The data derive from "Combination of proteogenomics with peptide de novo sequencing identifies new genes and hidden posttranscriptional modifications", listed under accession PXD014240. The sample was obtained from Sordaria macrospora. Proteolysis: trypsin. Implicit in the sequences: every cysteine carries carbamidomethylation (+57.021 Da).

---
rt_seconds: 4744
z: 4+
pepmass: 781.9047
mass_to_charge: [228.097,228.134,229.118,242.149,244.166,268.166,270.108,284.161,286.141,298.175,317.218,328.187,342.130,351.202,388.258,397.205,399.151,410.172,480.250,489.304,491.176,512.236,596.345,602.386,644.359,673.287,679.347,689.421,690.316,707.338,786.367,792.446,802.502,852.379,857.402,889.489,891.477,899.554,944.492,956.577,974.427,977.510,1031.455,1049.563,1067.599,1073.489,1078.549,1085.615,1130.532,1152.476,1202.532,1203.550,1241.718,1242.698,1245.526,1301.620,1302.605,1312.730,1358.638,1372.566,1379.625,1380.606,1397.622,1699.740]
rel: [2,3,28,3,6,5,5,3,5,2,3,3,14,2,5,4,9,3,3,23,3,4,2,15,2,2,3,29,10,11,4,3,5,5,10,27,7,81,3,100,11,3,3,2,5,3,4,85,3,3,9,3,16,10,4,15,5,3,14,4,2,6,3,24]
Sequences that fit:
1. IDVGYTAHPTM[Oxidation]VGPDELAGVEGPLSITAAVK - 99%
PTMs: oxidation on M11
Molecular formula: C138H222N34O46S
Theoretical neutral mass: 3123.5798 Da
Backbone bonds with an ion: 18 of 30
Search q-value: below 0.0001
Protein's organism: Sordaria macrospora
Measured neutral mass: 3123.590 Da
Annotation: internal AGV 228.13, b2 229.12, internal LAG 242.15, internal GPL 268.17, internal GPD 270.11, internal GVE 286.14, internal PLS 298.18, y3 317.22, b3 328.19, internal PDE 342.13, y4 388.26, internal EGPL 397.21, internal GPDE 399.15, y5 489.30, y6 602.39, y7 689.42, y8 802.50, b8 857.40, y9 899.55, y10 956.58, y11-H2O 1067.60, y11 1085.62, b11 1202.53, y13 1241.72, b12 1301.62, y14 1312.73, b13 1358.64, b16 1699.74